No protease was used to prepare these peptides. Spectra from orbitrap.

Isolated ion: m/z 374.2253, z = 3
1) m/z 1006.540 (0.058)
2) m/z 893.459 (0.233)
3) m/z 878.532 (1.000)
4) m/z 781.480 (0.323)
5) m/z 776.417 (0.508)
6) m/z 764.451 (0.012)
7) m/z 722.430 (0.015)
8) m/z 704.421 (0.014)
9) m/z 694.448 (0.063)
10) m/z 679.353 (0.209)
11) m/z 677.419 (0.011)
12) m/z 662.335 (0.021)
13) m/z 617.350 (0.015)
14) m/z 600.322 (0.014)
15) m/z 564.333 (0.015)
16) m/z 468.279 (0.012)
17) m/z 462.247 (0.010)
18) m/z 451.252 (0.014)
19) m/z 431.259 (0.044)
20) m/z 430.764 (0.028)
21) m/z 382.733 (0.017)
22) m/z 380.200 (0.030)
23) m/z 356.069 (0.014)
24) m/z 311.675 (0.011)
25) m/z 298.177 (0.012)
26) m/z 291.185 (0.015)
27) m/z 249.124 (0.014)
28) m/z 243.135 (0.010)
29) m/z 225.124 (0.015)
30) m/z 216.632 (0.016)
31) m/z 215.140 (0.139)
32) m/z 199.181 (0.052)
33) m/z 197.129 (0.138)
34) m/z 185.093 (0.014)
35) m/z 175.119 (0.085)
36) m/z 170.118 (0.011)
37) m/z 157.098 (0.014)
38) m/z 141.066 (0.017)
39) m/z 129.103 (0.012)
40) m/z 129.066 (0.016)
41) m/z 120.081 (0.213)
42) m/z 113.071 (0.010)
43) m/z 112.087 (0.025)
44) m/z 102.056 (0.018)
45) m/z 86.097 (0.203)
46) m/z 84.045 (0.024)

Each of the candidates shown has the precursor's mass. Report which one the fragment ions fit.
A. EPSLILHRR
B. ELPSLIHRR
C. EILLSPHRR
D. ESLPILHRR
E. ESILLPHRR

Choice B (ELPSLIHRR). b and y ions matched to peaks: 4 for A, 7 for B, 4 for C, 4 for D and 2 for E.

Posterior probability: 99%
Interpreted peaks: 175.12 (y1 +R), 468.28 (y3 +HR), 291.19 (y4++ +I), 694.45 (y5 +L), 781.48 (y6 +S), 878.53 (y7 +P), 243.14 (b2 +EL), 451.25 (y3-NH3), 564.33 (y4-NH3), 677.42 (y5-NH3), 764.45 (y6-NH3), 382.73 (y6-NH3++), 430.76 (y7-H2O++), 431.26 (y7-NH3++), 225.12 (b2-H2O), 102.06 (a1), 215.14 (a2), 157.10 (internal PS-CO), 185.09 (internal PS), 298.18 (internal LPS), 704.42 (internal PSLIHR), 84.05 (Imm-E-H2O), 86.10 (Imm-L/I), 112.09 (Imm-R-NH3)